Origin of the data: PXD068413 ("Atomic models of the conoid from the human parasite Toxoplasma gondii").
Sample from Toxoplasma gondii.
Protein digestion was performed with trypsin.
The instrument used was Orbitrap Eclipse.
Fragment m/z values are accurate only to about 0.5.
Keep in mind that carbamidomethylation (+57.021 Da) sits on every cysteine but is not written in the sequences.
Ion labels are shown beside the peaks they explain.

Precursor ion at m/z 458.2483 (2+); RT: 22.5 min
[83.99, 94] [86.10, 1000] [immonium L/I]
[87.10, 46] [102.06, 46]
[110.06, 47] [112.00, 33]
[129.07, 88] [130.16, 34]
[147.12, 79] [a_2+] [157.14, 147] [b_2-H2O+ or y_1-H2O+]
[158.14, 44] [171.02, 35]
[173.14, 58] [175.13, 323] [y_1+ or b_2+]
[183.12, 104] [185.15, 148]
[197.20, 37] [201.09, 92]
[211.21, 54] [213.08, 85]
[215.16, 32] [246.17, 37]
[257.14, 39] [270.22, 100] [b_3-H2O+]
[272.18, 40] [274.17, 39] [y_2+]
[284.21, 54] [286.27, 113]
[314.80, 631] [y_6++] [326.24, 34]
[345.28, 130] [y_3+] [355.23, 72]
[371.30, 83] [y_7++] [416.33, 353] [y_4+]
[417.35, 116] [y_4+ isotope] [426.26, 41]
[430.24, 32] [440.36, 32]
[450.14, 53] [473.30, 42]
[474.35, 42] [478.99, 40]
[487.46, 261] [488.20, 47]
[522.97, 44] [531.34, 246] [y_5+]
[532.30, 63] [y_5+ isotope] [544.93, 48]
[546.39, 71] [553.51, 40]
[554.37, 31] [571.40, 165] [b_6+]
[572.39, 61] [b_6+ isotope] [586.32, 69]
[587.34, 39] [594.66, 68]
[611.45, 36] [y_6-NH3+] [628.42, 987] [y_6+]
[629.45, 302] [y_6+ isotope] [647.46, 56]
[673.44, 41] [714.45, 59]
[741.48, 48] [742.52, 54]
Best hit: SSLPDAAVR 99%
Modifications: none
Theoretical neutral mass: 914.4821 Da
Mass error: -0.1 ppm
Matched intensity: 64%
From protein: Uncharacterized protein (TGME49_225340, S8EUD9)
Position in protein: 1158-1166
Precursor neutral mass: 914.482 Da